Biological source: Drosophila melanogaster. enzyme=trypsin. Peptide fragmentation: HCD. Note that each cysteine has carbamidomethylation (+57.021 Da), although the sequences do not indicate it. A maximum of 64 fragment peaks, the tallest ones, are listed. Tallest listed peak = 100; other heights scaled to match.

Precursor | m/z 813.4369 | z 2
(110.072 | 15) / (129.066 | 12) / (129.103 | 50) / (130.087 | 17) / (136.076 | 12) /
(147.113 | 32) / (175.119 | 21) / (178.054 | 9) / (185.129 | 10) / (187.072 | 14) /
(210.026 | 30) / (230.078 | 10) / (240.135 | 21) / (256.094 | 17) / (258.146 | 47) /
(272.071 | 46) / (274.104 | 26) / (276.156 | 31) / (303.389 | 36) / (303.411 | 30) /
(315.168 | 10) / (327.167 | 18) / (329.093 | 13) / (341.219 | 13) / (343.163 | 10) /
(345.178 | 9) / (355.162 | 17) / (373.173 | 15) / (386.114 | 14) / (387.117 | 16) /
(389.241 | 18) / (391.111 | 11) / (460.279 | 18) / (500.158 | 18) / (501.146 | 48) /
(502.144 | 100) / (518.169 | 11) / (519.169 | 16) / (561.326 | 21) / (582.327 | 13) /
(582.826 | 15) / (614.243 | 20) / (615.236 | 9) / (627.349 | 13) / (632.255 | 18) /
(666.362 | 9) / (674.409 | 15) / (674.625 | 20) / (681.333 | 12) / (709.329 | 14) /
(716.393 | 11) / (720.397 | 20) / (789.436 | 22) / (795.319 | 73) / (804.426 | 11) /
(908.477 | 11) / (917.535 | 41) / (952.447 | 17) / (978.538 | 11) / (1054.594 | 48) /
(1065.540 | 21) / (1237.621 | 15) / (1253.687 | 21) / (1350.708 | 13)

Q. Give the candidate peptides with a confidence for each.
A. ADSVAQHKDITALEK, very likely, 90%

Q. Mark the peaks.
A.
147.11 → y1
276.16 → y2
389.24 → y3
460.28 → y4
561.33 → y5
674.41 → y6
789.44 → y7
917.54 → y8
1054.59 → y9
1253.69 → y11
627.35 → y11 2+
720.40 → y13 2+
187.07 → b2
274.10 → b3
373.17 → b4
709.33 → b7
952.45 → b9
1065.54 → b10
1237.62 → b12
1350.71 → b13
129.10 → y1-H2O
130.09 → y1-NH3
258.15 → y2-H2O
582.83 → y10-H2O 2+
256.09 → b3-H2O
345.18 → a4
681.33 → a7
804.43 → parent-H2O 2+
185.13 → int AL
110.07 → H immonium